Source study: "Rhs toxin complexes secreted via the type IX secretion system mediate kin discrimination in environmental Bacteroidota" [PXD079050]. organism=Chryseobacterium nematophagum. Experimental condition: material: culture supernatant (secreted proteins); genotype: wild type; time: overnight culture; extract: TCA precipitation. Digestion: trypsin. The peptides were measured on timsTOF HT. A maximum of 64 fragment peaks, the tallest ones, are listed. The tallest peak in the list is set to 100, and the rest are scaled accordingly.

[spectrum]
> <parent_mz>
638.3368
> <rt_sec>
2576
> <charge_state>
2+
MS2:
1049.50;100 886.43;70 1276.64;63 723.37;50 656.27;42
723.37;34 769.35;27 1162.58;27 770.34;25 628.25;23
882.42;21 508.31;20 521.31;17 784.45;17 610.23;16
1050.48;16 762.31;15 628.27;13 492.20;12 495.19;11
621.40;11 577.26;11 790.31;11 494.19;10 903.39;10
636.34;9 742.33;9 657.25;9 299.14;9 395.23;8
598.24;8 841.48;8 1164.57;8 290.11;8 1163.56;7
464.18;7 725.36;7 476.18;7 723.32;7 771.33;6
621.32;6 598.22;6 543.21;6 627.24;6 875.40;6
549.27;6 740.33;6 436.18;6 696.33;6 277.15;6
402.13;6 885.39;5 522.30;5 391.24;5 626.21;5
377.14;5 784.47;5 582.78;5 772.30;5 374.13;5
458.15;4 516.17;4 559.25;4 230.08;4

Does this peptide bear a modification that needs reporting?
None.

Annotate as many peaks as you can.
464.18 is internal SDNF; 521.31 is y4; 636.34 is y5; 723.37 is y6; 886.43 is y7; 1049.50 is y8; 1162.58 is y9

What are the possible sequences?
IIYYSDNFLK (confident, 99%)

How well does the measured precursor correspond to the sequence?
Calculated m/z 638.3346 implies an error of +3.4 ppm.

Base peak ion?
m/z: 1049.50 | Ion: y8 | Description: the last 8 residues (YYSDNFLK), charge 1+

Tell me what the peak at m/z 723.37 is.
m/z: 723.37 | Ion: y6 | Description: the last 6 residues (SDNFLK), charge 1+